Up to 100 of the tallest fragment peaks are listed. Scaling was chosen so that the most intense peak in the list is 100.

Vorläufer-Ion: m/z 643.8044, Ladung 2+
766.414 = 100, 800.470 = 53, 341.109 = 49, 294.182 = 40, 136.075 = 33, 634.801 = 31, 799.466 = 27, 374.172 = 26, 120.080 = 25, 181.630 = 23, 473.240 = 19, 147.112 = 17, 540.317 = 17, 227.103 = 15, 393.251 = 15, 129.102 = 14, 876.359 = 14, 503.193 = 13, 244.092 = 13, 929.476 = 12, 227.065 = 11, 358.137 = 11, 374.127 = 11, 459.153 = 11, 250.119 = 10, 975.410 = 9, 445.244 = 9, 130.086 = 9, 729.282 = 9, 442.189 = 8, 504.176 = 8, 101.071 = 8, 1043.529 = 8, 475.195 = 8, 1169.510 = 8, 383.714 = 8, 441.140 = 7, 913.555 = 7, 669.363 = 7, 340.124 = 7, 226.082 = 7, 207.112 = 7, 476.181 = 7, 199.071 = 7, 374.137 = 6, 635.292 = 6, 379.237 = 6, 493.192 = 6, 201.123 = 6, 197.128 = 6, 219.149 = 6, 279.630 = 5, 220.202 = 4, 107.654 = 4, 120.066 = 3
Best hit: QDNYPEFVFK, secure, 99%
PTMs: none; Chemical formula: C61H83N13O18; Precursor error: -2.8 ppm; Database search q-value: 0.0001; Neutral mass: 1285.594 Da; Residues whose order the peaks leave open: Q1-D2
Peak identities: 101.071 [a1+], 120.080 [Imm-F], 129.102 [y1-H2O+], 130.086 [y1-NH3+], 136.075 [Imm-Y], 147.112 [y1+], 226.082 [b2-H2O+], 227.065 [b2-NH3+], 227.103 [PE internal], 244.092 [b2+], 294.182 [y2+], 340.124 [b3-H2O+], 341.109 [b3-NH3+], 358.137 [b3+], 374.172 [PEF internal], 383.714 [y6++], 393.251 [y3+], 473.240 [PEFV internal], 503.193 [b4-H2O+], 504.176 [b4-NH3+], 540.317 [y4+], 634.801 [parent-H2O++], 635.292 [parent-NH3++], 669.363 [y5+], 729.282 [b6-H2O+], 766.414 [y6+], 876.359 [b7-H2O+], 929.476 [y7+], 975.410 [b8-H2O+], 1043.529 [y8+]

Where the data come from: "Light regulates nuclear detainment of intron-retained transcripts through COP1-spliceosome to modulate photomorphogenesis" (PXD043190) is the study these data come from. Taxonomy: Arabidopsis thaliana. Protein digestion was performed with trypsin. MS instrument: Orbitrap Fusion | fragmentation: HCD.